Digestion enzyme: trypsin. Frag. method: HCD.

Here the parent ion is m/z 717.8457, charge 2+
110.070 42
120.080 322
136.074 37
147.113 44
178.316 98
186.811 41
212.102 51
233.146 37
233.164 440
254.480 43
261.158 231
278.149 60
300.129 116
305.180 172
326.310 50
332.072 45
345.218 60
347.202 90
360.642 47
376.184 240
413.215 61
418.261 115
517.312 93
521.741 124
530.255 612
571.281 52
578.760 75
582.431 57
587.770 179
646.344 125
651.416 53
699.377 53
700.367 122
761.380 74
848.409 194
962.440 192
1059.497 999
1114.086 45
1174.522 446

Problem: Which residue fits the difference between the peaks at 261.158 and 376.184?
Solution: A gap of 115.026 fits aspartate (D), residue mass 115.027.

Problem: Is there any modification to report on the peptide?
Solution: No.

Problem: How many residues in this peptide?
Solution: The peptide is 13 residues long.

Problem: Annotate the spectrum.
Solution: [(347.202, "y3"), (517.312, "y5"), (646.344, "y6"), (761.380, "y7"), (848.409, "y8"), (962.440, "y9"), (1059.497, "y10"), (530.255, "y10 2+"), (1174.522, "y11"), (587.770, "y11 2+"), (261.158, "b2"), (376.184, "b3"), (521.741, "y10-NH3 2+"), (578.760, "y11-H2O 2+"), (233.164, "a2"), (212.102, "int(PN)"), (120.080, "imm(F)")]

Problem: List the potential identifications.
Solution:
#1 FLDPNSDEGIATR (0.99)

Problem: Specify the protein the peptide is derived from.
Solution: Uncharacterized protein (AAT19DRAFT_11480, A0A2S9ZWX4, Rhodotorula toruloides), residues 72 to 84; it is shared, with other genes numbering 2.

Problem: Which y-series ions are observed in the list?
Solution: y3, y5, y6, y7, y8, y9, y10 and y11.